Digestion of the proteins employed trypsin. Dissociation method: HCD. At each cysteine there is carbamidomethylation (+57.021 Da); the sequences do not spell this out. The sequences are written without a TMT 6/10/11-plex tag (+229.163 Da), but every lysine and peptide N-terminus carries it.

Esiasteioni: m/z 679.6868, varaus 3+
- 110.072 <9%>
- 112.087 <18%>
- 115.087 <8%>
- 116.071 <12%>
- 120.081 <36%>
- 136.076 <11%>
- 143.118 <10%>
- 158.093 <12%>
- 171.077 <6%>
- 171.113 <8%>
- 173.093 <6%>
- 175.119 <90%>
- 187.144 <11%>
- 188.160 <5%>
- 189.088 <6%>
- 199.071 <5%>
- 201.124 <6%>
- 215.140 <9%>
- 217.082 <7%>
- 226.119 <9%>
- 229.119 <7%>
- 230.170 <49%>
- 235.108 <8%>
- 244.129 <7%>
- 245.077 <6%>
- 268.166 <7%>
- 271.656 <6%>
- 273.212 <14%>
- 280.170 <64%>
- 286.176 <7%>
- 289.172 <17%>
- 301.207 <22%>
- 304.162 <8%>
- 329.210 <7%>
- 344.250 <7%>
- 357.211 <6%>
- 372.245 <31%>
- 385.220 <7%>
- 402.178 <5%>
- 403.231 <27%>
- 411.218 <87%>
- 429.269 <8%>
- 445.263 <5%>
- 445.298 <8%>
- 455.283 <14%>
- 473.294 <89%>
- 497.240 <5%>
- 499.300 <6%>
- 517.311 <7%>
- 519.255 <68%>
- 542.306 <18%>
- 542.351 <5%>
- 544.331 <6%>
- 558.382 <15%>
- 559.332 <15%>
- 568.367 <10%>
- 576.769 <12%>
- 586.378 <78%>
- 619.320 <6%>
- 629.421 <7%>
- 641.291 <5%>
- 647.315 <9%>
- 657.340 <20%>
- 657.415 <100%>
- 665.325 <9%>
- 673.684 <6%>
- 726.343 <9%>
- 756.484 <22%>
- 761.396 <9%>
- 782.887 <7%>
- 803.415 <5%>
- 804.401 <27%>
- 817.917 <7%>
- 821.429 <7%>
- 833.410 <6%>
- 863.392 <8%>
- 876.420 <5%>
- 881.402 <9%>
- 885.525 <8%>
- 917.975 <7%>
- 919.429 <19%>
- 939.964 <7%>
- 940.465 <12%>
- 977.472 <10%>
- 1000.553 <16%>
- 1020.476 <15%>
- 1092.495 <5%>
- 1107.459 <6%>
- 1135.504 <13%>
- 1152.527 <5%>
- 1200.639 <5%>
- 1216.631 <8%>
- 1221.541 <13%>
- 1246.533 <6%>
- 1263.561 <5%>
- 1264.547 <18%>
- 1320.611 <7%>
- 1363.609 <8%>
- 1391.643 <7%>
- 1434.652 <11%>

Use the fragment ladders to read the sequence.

The precursor has m/z 679.6868 and charge 3+, which gives a neutral mass of 2036.039 Da.

Reading the y ions from the C-terminus, with water plus a proton (19.018) as the start:
y1 175.119: +156.101 = R
y2 304.162: +129.043 = E
y3 403.231: +99.069 = V
y4 559.332: +156.101 = R
y6 821.429: +262.097 = a gap consistent with D + F, or M + M
y? 1152.527: +331.098 = an unassigned stretch
Taking the last y ion from MH+ leaves 884.52 = an unassigned stretch

b series | from N-terminus | start H+ (1.007):
b1 301.207: +300.200 = A with the terminal +229.16
b2 372.245: +71.038 = A
b3 473.294: +101.049 = T
b4 586.378: +113.084 = L/I
b5 657.415: +71.037 = A
b6 756.484: +99.069 = V
b7 885.525: +129.041 = E
b8 1000.553: +115.028 = D
b10 1216.631: +216.078 = a gap consistent with D + T, or E + S

Result: AATLAVED<216.078><262.097>RVER, incomplete where a mass is shown. Each L may be isoleucine.

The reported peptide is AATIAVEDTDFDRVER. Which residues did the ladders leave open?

- TD: calculated 216.075, observed 216.078
- FD: calculated 262.095, observed 262.097
The whole peptide comes to 2036.038 Da, against 2036.039 measured.

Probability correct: 0.99
Fragment ions: Imm-R-NH3 = 112.087, Imm-F = 120.081, AV-CO internal = 143.118, y1-NH3 = 158.093, AV internal = 171.113, AT internal = 173.093, y1 = 175.119, TI-CO internal = 187.144, DT-CO internal = 189.088, DT-H2O internal = 199.071, VE-CO internal = 201.124, TI internal = 215.140, DT internal = 217.082, VE internal = 229.119, cleaved tag = 230.170, ED internal = 245.077, ATI-H2O internal = 268.166, y4-NH3++ = 271.656, a1 = 273.212, y4++ = 280.170, ATI internal = 286.176, b1 = 301.207, y2 = 304.162, a2 = 344.250, ATIA internal = 357.211, b2 = 372.245, y3-H2O = 385.220, y3 = 403.231, y6++ = 411.218, a3 = 445.298, b3-H2O = 455.283, b3 = 473.294, y8++ = 519.255, y4-NH3 = 542.306, a4 = 558.382, y4 = 559.332, b4-H2O = 568.367, y9++ = 576.769, b4 = 586.378, a5 = 629.421, y10++ = 641.291, b5 = 657.415, precursor-H2O+++ = 673.684, y12++ = 726.343, b6 = 756.484, y13++ = 782.887, y6-H2O = 803.415, y6-NH3 = 804.401, b13++ = 817.917, y6 = 821.429, y14++ = 833.410, b7 = 885.525, y7-NH3 = 919.429, b8 = 1000.553, y8-NH3 = 1020.476, y9-NH3 = 1135.504, y9 = 1152.527, b10 = 1216.631, y10-H2O = 1263.561, y10-NH3 = 1264.547, y11-NH3 = 1363.609, y12-NH3 = 1434.652